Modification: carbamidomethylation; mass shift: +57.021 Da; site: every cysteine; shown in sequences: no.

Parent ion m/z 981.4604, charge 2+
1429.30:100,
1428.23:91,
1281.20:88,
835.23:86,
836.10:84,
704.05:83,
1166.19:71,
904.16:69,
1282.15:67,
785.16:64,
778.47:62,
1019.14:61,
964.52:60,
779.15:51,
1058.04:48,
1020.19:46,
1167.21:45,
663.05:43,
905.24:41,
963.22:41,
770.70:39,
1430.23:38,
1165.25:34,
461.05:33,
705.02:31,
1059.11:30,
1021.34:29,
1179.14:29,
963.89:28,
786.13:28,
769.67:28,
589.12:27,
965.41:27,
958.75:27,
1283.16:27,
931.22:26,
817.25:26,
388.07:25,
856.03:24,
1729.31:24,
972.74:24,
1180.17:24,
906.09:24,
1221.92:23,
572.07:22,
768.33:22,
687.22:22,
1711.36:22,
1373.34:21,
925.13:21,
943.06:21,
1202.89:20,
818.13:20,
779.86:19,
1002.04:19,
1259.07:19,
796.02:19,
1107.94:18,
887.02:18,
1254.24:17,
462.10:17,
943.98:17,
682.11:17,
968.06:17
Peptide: EYLQFDFDSLDQNLSK
Certainty: high, 99%
Competing matches: nothing close
Theoretical neutral mass: 1960.9054 Da
Precursor error: +0.4 ppm
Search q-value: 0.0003
Fragment ions:
1429.30 → y(12) iso1
1428.23 → y(12)
1281.20 → y(11)
835.23 → y(14)^2+
704.05 → y(6)
1166.19 → y(10)
904.16 → y(8)
1282.15 → y(11) iso1
778.47 → y(13)^2+
1019.14 → y(9)
1058.04 → b(8)
1020.19 → y(9) iso1
1167.21 → y(10) iso1
663.05 → b(5)-H2O
905.24 → y(8) iso1
461.05 → y(4)
705.02 → y(6) iso1
1059.11 → b(8) iso1
769.67 → y(13)-H2O^2+
589.12 → y(5)
817.25 → y(7)
572.07 → y(5)-NH3
1711.36 → b(14)-NH3
1373.34 → b(11)
925.13 → b(7)-H2O
943.06 → b(7)
796.02 → b(6)
887.02 → y(8)-NH3

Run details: Cleaved with trypsin. Fragmentation was carried out by CID. Expect fragment mass errors of up to 0.5 m/z.